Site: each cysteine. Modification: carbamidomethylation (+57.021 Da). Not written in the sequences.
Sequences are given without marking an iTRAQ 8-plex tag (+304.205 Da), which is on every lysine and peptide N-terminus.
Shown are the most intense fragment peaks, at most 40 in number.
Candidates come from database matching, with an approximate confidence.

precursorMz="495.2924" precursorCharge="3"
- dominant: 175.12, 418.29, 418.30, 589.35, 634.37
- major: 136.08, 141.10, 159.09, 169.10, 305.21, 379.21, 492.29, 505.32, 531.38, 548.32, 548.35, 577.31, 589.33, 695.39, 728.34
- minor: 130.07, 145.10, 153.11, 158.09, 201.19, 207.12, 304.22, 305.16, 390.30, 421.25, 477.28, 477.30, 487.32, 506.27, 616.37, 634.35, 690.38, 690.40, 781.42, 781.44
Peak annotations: 175.12: y1 +R | 421.25: y3 +VF | 492.29: y4 +A | 589.35: y5 +P | 418.30: b1 +L | 634.37: b3 +SE | 781.44: b4 +F | 158.09: y1-17 | 305.16: y2-17 | 487.32: b2-18 | 616.37: b3-18 | 390.30: a1
Best hit: LSEFIPAVFR with an M+1 precursor
Confidence: fairly high
Could also be: TAAFVLAMLSR, very low
Modifications: only the fixed ones | Elemental formula: C64[13C]7H111N16[15N]O17 | Monoisotopic mass: 1481.8549 Da | Backbone bonds with an ion: 7 of 9

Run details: The sample is from Felis catus. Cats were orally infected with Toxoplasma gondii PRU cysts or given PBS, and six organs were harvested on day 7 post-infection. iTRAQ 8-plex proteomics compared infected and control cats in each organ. The sample: time: 7 days post-infection. The protease used was trypsin. Run on TripleTOF 5600.